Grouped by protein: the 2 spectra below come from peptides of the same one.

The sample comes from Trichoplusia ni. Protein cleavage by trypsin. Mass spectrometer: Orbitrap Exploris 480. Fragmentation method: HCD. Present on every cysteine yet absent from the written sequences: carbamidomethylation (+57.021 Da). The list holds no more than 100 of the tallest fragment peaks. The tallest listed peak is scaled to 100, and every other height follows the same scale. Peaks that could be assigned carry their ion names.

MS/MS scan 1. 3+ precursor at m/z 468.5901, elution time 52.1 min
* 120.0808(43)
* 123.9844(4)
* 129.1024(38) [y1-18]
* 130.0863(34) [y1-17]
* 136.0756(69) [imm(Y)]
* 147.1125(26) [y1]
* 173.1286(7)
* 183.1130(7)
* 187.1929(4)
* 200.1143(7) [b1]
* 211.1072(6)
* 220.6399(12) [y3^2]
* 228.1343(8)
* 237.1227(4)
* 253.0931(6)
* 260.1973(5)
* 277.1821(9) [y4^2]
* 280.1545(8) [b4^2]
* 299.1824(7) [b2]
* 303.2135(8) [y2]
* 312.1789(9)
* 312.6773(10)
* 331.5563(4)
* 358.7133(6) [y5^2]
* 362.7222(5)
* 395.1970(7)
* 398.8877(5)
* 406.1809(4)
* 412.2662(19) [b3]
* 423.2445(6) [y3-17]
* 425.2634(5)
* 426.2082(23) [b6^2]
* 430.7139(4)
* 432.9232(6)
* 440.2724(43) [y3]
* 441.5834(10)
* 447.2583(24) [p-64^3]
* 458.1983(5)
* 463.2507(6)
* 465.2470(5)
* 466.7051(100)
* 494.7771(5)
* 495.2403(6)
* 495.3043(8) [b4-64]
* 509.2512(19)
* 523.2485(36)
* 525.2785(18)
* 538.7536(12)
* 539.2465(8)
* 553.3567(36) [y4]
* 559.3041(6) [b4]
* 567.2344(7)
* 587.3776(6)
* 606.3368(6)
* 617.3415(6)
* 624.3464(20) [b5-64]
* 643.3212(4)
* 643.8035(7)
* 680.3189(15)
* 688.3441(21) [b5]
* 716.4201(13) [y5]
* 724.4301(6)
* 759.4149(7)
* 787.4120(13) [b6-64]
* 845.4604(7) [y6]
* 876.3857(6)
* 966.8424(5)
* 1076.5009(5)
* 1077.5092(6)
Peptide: (+43.01)-RVLM(+15.99)EYIHRK
Probability: 0.85

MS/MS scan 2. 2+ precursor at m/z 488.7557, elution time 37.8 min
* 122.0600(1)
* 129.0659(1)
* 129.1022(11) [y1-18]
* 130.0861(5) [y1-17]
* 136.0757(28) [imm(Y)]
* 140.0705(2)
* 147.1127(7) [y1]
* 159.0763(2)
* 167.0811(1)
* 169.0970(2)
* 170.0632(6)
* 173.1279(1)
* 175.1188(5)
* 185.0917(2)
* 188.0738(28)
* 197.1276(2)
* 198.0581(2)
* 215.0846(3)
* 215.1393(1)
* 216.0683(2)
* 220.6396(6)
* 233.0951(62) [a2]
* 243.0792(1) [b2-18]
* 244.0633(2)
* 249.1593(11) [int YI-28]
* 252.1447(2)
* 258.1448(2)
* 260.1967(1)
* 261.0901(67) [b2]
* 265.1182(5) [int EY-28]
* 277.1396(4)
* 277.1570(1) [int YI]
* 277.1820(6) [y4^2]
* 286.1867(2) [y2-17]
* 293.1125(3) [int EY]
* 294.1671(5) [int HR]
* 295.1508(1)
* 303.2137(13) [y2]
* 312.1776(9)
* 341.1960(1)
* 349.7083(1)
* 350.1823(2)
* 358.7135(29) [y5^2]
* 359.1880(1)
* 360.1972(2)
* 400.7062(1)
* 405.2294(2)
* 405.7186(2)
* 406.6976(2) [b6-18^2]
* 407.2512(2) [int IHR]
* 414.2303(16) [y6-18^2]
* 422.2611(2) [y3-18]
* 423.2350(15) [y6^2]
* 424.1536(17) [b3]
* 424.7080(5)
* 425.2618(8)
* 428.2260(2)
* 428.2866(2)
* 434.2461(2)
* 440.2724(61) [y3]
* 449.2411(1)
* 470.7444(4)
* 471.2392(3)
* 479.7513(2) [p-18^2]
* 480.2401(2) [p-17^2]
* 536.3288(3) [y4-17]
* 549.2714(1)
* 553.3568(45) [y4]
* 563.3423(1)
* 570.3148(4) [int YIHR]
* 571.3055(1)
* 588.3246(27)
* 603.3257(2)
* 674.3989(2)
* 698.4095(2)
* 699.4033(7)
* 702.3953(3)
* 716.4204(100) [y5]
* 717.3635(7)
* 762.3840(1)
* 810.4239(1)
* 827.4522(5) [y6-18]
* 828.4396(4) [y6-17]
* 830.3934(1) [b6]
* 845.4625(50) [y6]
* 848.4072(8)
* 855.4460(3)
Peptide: MEYIHRK
Probability: 0.99

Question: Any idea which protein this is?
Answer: Ribosomal protein L19 (LOC113496638, A0A7E5VTX2).

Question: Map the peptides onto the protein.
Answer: RVLMEYIHRK (136-145), MEYIHRK (139-145).

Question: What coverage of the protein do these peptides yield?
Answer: The protein has 200 residues and they cover 10 of them (5%).